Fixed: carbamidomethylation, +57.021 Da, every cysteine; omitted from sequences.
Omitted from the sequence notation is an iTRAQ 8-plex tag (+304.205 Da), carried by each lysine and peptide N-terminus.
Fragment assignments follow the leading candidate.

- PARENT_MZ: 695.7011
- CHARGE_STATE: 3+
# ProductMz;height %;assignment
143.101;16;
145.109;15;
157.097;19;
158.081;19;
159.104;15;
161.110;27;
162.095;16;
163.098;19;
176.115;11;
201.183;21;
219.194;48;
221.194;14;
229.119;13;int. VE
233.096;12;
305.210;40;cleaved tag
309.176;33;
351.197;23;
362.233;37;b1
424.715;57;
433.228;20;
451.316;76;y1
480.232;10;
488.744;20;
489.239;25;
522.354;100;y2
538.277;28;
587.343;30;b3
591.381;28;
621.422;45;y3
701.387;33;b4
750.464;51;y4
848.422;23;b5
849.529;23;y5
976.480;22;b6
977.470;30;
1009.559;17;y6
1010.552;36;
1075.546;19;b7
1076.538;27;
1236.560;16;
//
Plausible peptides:
#1 GPQNM[+15.9949]QVCVEVAK as its M+1 isotope, 0.80
#2 GPQNM[+15.9949]Q[+0.9840]VCVEVAK, 0.10
Either deamidation, or the instrument picked a heavier isotope.
Protein match: Clathrin heavy chain (CHC, B7G4Y3)
Neutral mass: 2084.081 Da (M+1 peak)

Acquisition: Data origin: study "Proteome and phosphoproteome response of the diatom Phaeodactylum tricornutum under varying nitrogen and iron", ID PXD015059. Sample species: Phaeodactylum tricornutum. Experimental condition: material: cells. Enzyme used for proteolysis: trypsin. Note that the instrument was LTQ Orbitrap Velos.